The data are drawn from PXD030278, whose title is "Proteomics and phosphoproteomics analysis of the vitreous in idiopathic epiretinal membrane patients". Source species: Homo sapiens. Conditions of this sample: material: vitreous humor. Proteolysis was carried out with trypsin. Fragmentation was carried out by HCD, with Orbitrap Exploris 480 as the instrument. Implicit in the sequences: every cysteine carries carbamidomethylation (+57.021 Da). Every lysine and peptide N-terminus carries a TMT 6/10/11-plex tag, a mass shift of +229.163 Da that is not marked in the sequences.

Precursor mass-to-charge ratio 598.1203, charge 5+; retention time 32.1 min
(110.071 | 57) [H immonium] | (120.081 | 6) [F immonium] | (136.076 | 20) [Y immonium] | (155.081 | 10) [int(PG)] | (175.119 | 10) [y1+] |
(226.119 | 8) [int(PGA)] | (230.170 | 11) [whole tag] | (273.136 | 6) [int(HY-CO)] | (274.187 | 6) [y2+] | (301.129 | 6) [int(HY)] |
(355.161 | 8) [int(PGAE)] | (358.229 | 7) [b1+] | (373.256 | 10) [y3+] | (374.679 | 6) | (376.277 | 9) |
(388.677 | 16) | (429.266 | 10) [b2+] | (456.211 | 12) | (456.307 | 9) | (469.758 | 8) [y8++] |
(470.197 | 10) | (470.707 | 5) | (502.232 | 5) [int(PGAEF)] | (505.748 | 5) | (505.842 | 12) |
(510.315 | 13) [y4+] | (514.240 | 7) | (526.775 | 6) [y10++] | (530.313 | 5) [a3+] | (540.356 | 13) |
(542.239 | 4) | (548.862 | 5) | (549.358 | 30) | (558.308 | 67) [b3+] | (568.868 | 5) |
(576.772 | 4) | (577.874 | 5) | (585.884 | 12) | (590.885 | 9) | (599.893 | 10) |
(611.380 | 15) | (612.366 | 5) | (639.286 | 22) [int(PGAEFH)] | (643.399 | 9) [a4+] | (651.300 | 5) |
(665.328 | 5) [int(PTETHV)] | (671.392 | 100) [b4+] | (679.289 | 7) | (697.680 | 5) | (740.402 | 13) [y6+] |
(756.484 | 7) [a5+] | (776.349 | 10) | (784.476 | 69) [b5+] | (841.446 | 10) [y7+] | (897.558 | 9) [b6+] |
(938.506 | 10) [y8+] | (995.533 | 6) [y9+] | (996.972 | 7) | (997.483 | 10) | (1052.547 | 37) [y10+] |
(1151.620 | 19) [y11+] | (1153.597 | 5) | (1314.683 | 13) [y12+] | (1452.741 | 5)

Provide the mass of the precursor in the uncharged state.
With 1.00728 as the proton mass, (m/z − 1.00728) × 5 = 2985.565 Da.

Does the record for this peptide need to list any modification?
None to report.

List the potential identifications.
QAELLLPGAEFHHYVGGPTETHVVR (99%)

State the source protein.
Tripeptidyl-peptidase 1 (TPP1, O14773), residues 128 to 152.

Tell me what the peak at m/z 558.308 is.
At m/z 558.308: b3+, corresponding to the first 3 residues (QAE), charge 1+.

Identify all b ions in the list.
b1, b2, b3, b4, b5 and b6.

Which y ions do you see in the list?
y1, y2, y3, y4, y6, y7, y8, y9, y10, y11 and y12.